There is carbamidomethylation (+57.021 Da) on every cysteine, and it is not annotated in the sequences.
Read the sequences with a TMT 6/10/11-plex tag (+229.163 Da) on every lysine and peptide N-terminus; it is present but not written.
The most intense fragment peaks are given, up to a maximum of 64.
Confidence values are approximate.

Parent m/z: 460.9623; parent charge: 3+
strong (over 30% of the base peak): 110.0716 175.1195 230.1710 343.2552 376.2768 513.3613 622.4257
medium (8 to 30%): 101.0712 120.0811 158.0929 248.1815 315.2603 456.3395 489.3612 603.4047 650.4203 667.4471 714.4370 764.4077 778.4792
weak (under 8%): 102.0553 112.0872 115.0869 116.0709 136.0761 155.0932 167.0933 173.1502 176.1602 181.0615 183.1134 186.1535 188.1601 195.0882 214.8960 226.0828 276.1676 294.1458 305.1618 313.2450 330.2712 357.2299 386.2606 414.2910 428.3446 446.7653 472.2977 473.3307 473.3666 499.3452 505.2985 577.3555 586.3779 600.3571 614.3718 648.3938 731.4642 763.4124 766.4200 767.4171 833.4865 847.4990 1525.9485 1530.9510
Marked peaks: 376.2768: y1, 489.3612: y2, 603.4047: y3, 731.4642: y4, 343.2552: b1, 456.3395: b2, 513.3613: b3, 650.4203: b4, 778.4792: b5, 446.7653: b6^2+, 586.3779: y3-NH3, 714.4370: y4-NH3, 315.2603: a1, 428.3446: a2, 622.4257: a4, 167.0933: internal-GH-CO, 195.0882: internal-GH, 101.0712: immonium Q, 110.0716: immonium H, 230.1710: cleaved tag
What it could be:
1. LLGHQNLK (confidence 99%)
Modified residues: only the fixed ones; Elemental formula: C57[13C]8H111N15[15N]2O15; Theoretical neutral mass: 1379.8655 Da; Mass error: -0.3 ppm; Explained intensity: 69%; Bonds covered: 7 of 7; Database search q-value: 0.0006; Precursor neutral mass: 1379.865 Da

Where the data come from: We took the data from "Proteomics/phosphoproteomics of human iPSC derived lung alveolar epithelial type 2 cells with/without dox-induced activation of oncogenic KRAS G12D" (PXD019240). Organism of origin: Homo sapiens. Enzyme: trypsin. Instrument | Q Exactive HF-X. Fragment m/z values are singly charged equivalents where a charge could be assigned, and as recorded otherwise.